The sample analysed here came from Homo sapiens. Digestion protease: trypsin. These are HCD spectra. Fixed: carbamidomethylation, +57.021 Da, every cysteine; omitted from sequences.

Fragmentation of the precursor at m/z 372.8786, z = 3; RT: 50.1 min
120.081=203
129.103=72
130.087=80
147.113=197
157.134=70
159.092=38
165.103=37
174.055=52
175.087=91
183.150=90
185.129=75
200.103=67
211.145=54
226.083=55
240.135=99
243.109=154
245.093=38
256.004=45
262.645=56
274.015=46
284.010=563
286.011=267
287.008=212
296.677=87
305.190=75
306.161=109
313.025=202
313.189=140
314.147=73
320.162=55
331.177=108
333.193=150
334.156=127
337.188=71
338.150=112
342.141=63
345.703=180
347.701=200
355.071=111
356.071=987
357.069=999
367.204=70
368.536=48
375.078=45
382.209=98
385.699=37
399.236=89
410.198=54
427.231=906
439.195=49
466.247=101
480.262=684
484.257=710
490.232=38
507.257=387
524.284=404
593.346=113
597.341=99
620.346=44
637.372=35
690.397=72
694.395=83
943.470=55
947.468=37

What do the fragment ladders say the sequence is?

The neutral mass is 1115.614 Da for the 3+ precursor at m/z 372.8786.

y ladder from the C-terminus, baseline water + proton = 19.018:
y1 147.113: +128.095 = K
y2 333.193: +186.080 = W
y3 480.262: +147.069 = F
y4 593.346: +113.084 = L/I
y5 690.397: +97.051 = P
From: last y ion; to: whole peptide (MH+); difference: 426.22 = a gap, left open

b series read N-terminus first; origin at a proton (1.007):
b2 185.129: +184.122 = a mass that would fit A + L/I
b3 313.189: +128.060 = Q
b4 427.231: +114.042 = N
b5 524.284: +97.053 = P
b6 637.372: +113.088 = L/I
Final b -> MH+ less water: 461.24 = a gap, left open

Combined: [184.122]QNPLFWK. These steps give only the mass of each gap. Each L may be isoleucine.

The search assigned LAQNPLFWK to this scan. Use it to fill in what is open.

The gap of 184.122 is LA, calculated 184.121.
Peptide mass: 1115.613 Da (calculated).

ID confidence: very high, 99%
What each peak is: b4+ at 427.23, y3+ at 480.26, b5+ at 524.28, b5-NH3+ at 507.26, imm(F) at 120.08, y1+ at 147.11, y5++ at 345.70, y2+ at 333.19, b3+ at 313.19, y4+ at 593.35, a4+ at 399.24, y1-NH3+ at 130.09, b2+ at 185.13, internal AQN at 314.15, y5+ at 690.40, y1-H2O+ at 129.10, y5-NH3++ at 337.19, a2+ at 157.13, p-NH3+++ at 367.20, b6-NH3+ at 620.35, imm(W) at 159.09, b6+ at 637.37